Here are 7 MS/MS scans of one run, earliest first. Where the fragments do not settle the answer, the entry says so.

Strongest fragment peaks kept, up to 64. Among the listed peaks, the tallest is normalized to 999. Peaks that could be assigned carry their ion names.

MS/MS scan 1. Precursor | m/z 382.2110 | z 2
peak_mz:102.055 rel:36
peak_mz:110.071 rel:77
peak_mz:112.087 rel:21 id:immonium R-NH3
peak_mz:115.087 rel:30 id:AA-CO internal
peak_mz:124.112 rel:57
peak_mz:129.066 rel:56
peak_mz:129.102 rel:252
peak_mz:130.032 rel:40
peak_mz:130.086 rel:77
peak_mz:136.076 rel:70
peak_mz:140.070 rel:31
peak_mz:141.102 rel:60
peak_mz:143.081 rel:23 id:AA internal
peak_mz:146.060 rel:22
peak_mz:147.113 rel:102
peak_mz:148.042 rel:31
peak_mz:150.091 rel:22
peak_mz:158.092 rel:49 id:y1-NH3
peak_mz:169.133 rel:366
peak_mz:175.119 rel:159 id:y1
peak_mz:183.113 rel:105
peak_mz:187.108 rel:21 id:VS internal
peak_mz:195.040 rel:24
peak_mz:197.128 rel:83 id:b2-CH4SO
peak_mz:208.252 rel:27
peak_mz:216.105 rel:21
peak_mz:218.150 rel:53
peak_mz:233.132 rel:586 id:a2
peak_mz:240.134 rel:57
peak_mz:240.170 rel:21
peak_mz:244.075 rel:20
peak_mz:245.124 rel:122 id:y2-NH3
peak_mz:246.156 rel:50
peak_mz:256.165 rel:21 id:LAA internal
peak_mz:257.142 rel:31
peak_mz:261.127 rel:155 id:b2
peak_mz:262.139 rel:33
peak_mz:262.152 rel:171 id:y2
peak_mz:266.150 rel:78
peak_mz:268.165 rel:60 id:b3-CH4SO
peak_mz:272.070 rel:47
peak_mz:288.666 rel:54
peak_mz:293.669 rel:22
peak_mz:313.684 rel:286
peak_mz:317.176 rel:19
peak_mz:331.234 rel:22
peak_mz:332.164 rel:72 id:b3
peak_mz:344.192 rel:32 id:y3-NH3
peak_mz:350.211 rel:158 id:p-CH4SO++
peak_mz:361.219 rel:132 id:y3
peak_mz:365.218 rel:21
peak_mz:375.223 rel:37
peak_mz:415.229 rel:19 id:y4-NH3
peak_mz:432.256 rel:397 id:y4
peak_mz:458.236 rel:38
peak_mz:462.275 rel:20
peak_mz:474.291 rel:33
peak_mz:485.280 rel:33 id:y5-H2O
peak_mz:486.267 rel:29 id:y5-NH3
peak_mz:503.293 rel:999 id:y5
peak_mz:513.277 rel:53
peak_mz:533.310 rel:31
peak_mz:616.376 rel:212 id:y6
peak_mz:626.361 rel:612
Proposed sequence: M[Oxidation]LAAVSR, probability 99%
Molecular formula: C31H58N10O10S
Cleavages seen: 6 of 6
Order not fixed by the main ion series: none

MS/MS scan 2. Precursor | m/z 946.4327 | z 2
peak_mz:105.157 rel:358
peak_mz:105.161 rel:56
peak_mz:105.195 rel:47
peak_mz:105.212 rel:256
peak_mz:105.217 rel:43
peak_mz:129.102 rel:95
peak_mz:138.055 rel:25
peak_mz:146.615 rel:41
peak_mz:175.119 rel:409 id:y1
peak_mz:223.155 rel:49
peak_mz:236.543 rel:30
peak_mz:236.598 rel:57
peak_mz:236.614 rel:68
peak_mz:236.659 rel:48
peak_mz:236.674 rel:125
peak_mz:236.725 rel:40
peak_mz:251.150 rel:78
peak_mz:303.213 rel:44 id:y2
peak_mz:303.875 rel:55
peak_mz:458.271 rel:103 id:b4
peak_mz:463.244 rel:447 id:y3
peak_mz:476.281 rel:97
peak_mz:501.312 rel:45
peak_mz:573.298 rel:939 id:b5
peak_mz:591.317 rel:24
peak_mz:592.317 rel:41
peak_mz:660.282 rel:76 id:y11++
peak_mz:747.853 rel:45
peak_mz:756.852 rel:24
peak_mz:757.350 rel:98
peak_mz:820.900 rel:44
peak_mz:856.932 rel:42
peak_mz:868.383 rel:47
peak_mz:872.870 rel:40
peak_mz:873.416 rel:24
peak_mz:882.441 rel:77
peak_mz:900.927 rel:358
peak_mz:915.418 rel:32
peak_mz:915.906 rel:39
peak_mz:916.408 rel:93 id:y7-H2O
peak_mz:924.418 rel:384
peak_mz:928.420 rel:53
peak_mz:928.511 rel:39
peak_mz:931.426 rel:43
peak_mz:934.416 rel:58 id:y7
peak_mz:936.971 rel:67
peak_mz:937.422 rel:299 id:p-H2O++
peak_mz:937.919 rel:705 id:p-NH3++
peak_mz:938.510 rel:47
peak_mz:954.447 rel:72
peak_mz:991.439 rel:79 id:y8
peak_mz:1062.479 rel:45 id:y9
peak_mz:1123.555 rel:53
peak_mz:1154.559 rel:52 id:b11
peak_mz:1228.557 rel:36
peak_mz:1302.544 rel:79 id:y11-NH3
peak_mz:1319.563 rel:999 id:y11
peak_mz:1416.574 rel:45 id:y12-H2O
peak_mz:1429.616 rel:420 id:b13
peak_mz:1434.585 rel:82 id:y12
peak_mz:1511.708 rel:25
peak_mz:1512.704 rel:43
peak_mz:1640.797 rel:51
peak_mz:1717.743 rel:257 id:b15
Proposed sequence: TSIRDPC[Carbamidomethyl]AGPVC[Carbamidomethyl]DC[Carbamidomethyl]KR, probability 99%
Molecular formula: C74H126N26O26S3
Cleavages seen: 9 of 15
Order not fixed by the main ion series: T1-R4, P6-C7, P10-V11, C12-D13

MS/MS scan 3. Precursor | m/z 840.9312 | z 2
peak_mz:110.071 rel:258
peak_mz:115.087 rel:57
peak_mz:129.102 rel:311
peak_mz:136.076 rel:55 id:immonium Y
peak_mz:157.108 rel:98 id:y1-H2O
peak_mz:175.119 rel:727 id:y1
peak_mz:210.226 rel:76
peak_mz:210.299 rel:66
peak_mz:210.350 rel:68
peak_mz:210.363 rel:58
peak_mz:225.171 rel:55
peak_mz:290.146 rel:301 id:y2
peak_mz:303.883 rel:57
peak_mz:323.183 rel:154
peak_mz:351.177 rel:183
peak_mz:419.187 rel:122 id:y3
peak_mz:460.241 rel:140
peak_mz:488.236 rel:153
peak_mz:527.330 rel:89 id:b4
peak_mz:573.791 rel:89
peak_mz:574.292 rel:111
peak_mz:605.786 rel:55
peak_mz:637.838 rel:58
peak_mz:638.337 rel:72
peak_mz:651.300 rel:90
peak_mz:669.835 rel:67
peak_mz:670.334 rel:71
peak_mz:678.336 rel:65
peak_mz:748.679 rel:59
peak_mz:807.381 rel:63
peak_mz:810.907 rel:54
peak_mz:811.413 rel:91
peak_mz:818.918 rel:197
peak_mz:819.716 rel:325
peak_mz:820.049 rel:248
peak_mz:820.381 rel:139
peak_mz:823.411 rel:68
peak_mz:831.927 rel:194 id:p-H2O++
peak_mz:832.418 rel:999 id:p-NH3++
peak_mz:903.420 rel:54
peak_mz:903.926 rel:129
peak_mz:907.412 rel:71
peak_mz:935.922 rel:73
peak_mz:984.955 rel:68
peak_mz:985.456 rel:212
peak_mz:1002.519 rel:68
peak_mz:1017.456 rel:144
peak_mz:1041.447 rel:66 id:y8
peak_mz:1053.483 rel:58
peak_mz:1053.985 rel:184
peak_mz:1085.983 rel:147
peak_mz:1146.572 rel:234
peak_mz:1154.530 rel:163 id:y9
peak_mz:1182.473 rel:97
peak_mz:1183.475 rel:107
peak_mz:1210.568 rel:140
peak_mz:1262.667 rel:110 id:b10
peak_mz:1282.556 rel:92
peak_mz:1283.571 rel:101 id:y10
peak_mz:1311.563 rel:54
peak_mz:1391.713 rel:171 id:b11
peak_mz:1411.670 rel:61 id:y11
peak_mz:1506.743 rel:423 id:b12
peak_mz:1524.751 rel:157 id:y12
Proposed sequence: RIKELTYQTEEDR, probability 99%
Molecular formula: C71H117N21O26
Cleavages seen: 8 of 12
Order not fixed by the main ion series: T6-E10
Probable second peptide in the scan: AAAHHYGAQC[Carbamidomethyl]DKPNKEFM[Oxidation]LC[Carbamidomethyl]R [z=3] - b4 351.177, b5 488.236, b6 651.300, b9 907.412, b11 1182.473, y9 1210.568

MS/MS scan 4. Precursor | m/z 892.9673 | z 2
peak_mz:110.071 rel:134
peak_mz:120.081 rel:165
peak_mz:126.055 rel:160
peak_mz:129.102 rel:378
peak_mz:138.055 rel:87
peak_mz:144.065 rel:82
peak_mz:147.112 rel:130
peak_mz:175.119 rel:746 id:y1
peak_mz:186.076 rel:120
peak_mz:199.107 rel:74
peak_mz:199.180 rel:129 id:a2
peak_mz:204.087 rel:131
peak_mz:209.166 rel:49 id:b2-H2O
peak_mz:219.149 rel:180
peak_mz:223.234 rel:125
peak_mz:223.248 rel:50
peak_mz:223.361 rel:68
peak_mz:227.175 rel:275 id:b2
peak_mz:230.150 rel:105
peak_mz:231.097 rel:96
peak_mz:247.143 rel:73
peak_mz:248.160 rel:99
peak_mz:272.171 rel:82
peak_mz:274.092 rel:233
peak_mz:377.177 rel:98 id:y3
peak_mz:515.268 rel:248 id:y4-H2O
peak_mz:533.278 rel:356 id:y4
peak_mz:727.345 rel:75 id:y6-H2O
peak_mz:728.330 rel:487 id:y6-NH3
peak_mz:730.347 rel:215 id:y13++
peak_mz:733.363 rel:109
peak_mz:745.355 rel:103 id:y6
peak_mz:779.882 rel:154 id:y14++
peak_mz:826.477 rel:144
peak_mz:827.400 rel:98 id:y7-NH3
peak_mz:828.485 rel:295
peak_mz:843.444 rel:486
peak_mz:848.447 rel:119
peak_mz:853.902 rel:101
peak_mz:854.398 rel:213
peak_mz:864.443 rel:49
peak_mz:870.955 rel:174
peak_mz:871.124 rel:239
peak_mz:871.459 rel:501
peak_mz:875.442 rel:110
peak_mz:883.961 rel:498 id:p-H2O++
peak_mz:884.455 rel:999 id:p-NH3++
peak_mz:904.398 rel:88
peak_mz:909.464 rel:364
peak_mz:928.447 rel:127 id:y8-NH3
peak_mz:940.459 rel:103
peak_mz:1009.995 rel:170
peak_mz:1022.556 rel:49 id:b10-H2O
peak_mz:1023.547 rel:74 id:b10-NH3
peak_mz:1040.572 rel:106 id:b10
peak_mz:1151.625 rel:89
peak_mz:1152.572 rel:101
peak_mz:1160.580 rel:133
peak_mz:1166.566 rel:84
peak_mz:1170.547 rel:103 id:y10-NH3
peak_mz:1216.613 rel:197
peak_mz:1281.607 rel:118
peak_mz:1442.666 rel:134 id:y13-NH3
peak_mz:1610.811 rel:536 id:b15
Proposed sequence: LLVSNANQTVPDRSDR, probability 90%
Molecular formula: C73H125N25O27
Cleavages seen: 6 of 15
Order not fixed by the main ion series: S4-V10, P11-D12, S14-D15

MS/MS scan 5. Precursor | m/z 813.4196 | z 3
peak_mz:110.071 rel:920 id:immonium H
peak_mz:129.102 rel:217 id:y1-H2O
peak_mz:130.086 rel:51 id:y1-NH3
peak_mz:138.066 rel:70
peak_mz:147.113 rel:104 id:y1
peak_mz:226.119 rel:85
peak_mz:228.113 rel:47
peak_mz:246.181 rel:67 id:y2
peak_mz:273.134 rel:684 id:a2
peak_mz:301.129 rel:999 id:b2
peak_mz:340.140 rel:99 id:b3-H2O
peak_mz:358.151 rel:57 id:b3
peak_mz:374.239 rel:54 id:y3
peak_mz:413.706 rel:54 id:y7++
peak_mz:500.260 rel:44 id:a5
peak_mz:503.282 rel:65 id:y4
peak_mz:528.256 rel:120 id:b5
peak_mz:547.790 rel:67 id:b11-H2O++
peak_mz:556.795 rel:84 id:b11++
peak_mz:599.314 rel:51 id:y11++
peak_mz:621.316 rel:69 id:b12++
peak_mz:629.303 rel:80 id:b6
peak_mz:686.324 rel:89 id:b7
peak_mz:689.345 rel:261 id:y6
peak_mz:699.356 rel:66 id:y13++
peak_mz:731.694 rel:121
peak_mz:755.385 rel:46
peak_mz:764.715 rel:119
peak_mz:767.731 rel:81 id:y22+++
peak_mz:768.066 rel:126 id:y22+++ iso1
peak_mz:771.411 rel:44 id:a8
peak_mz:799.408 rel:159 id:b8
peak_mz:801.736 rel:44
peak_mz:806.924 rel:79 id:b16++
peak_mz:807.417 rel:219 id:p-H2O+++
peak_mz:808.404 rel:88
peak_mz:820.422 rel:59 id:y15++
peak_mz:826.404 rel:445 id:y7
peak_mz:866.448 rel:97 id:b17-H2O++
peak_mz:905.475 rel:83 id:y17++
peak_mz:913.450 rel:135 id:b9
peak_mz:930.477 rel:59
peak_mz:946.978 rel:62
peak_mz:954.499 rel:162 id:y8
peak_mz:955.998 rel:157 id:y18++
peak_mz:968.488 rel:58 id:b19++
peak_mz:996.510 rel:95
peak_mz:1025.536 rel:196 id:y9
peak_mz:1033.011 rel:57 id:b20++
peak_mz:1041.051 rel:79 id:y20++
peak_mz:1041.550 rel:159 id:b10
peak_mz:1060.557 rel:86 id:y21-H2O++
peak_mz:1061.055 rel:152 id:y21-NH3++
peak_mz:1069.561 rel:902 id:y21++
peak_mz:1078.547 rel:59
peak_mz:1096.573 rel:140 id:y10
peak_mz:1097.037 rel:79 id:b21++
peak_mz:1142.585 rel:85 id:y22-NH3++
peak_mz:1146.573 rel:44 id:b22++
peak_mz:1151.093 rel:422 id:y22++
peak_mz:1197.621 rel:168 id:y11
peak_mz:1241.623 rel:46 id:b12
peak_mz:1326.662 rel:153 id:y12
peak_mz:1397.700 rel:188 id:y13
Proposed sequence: HYGGLTGLNKAETAAKHGEEQVK, probability 99%
Molecular formula: C105H168N32O35
Cleavages seen: 20 of 22
Order not fixed by the main ion series: G4-L5, G18-E19

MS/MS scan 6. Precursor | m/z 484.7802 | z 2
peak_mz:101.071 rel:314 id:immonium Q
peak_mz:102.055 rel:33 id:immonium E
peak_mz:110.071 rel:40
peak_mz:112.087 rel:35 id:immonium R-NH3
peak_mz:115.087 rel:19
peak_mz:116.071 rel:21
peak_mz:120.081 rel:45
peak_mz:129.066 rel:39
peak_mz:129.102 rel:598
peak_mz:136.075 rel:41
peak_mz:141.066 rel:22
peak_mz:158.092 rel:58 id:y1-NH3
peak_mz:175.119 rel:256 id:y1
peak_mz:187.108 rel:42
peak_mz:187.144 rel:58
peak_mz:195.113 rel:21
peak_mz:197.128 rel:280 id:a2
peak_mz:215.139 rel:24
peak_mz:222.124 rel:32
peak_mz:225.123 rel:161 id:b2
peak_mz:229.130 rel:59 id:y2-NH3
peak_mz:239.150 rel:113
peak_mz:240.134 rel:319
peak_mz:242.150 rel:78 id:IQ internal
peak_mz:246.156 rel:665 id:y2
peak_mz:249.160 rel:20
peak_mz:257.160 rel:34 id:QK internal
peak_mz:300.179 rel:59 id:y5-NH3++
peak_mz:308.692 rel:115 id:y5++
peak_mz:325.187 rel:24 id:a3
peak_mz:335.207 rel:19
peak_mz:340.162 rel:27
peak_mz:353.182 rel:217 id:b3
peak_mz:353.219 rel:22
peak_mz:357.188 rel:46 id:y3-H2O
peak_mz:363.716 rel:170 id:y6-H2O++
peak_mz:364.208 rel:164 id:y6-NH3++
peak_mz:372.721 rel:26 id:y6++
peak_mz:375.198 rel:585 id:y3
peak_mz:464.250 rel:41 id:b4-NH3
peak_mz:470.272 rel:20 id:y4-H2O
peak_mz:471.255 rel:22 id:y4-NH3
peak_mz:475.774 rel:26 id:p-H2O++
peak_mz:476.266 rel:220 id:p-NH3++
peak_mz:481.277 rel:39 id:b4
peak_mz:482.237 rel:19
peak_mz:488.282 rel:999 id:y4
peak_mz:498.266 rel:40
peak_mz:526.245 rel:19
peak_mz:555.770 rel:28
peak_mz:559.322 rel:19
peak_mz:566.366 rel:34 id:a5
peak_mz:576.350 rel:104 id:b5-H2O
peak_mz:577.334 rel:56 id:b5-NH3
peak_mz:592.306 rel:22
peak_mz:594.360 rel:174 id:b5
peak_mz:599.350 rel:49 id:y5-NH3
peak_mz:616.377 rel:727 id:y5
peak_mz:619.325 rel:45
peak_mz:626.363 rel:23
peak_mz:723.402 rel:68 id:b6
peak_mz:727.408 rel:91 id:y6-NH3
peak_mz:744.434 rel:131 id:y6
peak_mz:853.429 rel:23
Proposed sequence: [Gln->pyro-Glu]-QIQKLEAR, probability 50% / [Gln->pyro-Glu]-QLQKLEAR, probability 50%

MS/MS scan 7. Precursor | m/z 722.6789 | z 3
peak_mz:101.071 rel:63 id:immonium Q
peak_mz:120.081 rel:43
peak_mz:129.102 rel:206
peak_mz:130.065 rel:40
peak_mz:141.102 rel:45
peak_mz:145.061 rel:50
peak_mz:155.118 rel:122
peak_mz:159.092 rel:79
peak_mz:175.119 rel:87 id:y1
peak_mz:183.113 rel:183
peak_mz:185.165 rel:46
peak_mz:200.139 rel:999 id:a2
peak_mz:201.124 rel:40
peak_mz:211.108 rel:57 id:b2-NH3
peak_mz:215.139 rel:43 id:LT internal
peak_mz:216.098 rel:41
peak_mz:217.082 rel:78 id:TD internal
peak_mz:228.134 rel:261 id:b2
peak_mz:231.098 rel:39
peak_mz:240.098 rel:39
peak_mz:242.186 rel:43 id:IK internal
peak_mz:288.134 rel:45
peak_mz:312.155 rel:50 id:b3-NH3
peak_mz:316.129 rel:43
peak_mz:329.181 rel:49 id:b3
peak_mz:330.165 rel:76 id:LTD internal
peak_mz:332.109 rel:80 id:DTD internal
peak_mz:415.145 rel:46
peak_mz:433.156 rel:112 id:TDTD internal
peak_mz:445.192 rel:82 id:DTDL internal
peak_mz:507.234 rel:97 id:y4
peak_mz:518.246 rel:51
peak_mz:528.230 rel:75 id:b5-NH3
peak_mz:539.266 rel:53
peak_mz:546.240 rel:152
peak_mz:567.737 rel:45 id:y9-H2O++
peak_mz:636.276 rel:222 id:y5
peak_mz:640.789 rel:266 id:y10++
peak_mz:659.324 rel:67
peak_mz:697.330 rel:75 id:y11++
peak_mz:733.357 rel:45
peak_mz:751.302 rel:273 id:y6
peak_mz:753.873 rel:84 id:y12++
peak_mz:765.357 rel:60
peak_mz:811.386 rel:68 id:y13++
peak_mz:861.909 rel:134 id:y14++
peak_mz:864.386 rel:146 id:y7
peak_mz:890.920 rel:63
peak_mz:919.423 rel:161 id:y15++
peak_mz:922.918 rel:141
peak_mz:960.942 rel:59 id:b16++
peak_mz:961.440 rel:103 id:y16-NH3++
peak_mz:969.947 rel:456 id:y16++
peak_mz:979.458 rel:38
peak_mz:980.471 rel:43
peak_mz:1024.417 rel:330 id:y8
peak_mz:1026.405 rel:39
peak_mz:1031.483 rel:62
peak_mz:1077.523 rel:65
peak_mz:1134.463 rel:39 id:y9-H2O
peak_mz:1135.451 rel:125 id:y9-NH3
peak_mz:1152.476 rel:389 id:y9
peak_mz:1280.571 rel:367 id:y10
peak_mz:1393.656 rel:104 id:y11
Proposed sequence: NLTDTDLIKQC[Carbamidomethyl]IDEC[Carbamidomethyl]TAR, probability 99%
Molecular formula: C87H148N26O34S2
Cleavages seen: 15 of 17
Order not fixed by the main ion series: N1-L2, C15-T16

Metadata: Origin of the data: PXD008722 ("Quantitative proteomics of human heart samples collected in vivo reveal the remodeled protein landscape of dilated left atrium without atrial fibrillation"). Organism(s): Homo sapiens. Experimental condition: material: right atrium biopsy; clinical group: mitral valve regurgitation; fraction: 10. Proteins were digested with trypsin. Acquisition details: instrument Q Exactive, fragmentation HCD.